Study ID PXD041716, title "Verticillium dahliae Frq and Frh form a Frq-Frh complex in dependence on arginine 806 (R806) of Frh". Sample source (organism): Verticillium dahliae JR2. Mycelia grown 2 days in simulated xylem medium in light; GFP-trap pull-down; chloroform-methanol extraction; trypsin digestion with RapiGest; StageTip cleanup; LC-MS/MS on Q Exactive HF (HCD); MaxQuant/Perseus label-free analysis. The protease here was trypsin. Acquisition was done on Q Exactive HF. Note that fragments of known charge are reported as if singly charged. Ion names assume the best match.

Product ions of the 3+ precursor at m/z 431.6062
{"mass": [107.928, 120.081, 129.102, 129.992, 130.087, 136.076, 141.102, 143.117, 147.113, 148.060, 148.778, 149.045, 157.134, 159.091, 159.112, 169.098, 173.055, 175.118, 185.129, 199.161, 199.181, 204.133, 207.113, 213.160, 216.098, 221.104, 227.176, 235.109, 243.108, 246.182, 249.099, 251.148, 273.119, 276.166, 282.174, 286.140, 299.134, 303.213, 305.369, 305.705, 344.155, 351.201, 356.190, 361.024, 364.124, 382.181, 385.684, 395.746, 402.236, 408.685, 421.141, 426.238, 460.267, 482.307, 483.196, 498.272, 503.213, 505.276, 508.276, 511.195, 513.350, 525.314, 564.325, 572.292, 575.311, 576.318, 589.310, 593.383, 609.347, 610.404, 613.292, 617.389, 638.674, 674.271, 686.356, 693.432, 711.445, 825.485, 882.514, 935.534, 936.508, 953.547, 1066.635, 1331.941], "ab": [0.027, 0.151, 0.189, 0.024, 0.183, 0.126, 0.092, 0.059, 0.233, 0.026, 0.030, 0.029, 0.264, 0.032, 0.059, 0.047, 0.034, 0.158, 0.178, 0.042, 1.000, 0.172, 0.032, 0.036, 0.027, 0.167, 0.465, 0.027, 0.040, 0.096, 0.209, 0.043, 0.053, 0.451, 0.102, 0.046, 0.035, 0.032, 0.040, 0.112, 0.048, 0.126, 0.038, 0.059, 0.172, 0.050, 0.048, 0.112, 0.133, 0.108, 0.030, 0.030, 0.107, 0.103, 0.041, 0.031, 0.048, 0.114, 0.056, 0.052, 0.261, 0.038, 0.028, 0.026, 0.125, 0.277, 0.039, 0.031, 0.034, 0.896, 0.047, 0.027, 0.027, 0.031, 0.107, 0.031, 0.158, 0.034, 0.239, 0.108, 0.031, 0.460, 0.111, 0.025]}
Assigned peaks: 147.11 y1 +K | 303.21 y2 +R | 513.35 y4 +PL | 610.40 y5 +P | 305.71 y5++ | 711.45 y6 +T | 825.49 y7 +N | 882.51 y8 +G | 953.55 y9 +A | 1066.64 y10 +I | 227.18 b2 +IL | 129.10 y1-H2O | 130.09 y1-NH3 | 693.43 y6-H2O | 935.53 y9-H2O | 199.18 a2 | 157.13 internal IA-CO | 185.13 internal IA | 216.10 internal NT | 243.11 internal AGN | 273.12 internal GNT | 344.16 internal AGNT | 356.19 internal IAGN
Call: ILIAGNTPPLRK
Est. probability: 0.99
Modifications: none
Theoretical neutral mass: 1291.7976 Da
Error: -0.6 ppm
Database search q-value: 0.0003
Taxon: Verticillium dahliae
Observed mass: 1291.797 Da
Order taken from the database: P9-L10